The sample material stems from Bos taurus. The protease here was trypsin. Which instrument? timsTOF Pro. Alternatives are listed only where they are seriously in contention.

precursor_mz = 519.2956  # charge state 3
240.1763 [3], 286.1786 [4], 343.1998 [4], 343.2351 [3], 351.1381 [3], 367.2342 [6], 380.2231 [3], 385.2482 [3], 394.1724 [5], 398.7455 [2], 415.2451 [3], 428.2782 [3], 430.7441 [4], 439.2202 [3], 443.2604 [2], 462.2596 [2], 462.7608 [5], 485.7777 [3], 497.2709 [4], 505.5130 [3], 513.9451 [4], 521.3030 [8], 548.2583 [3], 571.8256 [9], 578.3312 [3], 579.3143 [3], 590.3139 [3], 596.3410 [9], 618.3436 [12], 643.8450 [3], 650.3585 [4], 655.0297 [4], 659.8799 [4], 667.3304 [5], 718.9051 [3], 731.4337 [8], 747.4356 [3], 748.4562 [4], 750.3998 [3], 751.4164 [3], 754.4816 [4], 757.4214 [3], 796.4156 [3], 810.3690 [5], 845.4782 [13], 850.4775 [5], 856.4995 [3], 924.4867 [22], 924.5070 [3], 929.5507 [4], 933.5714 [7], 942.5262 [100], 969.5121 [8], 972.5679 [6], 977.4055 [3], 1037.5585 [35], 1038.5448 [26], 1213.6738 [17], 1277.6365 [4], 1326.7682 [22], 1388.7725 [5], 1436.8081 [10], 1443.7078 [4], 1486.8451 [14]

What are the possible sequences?
TQLATVPNIDEVKK
Reliability: 99%

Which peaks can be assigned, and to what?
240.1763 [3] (unassigned), 286.1786 [4] (internal LAT), 343.1998 [4] (b3), 343.2351 [3] (unassigned), 351.1381 [3] (unassigned), 367.2342 [6] (unassigned), 380.2231 [3] (unassigned), 385.2482 [3] (internal LATV), 394.1724 [5] (unassigned), 398.7455 [2] (unassigned), 415.2451 [3] (unassigned), 428.2782 [3] (unassigned), 430.7441 [4] (unassigned), 439.2202 [3] (unassigned), 443.2604 [2] (unassigned), 462.2596 [2] (unassigned), 462.7608 [5] (y8-H2O++), 485.7777 [3] (unassigned), 497.2709 [4] (b5-H2O), 505.5130 [3] (unassigned), 513.9451 [4] (unassigned), 521.3030 [8] (y9++), 548.2583 [3] (unassigned), 571.8256 [9] (y10++), 578.3312 [3] (unassigned), 579.3143 [3] (unassigned), 590.3139 [3] (unassigned), 596.3410 [9] (b6-H2O), 618.3436 [12] (y5), 643.8450 [3] (unassigned), 650.3585 [4] (unassigned), 655.0297 [4] (unassigned), 659.8799 [4] (unassigned), 667.3304 [5] (unassigned), 718.9051 [3] (y13-H2O++), 731.4337 [8] (y6), 747.4356 [3] (unassigned), 748.4562 [4] (unassigned), 750.3998 [3] (unassigned), 751.4164 [3] (unassigned), 754.4816 [4] (unassigned), 757.4214 [3] (unassigned), 796.4156 [3] (unassigned), 810.3690 [5] (unassigned), 845.4782 [13] (y7), 850.4775 [5] (unassigned), 856.4995 [3] (unassigned), 924.4867 [22] (unassigned), 924.5070 [3] (y8-H2O), 929.5507 [4] (unassigned), 933.5714 [7] (unassigned), 942.5262 [100] (y8), 969.5121 [8] (unassigned), 972.5679 [6] (unassigned), 977.4055 [3] (unassigned), 1037.5585 [35] (unassigned), 1038.5448 [26] (unassigned), 1213.6738 [17] (y11), 1277.6365 [4] (unassigned), 1326.7682 [22] (y12), 1388.7725 [5] (unassigned), 1436.8081 [10] (y13-H2O), 1443.7078 [4] (unassigned), 1486.8451 [14] (unassigned)

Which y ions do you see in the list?
y5, y6, y7, y8, y9, y10, y11 and y12.

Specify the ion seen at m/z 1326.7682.
m/z 1326.7682 is due to y12, that is, the last 12 residues (LATVPNIDEVKK), charge 1+.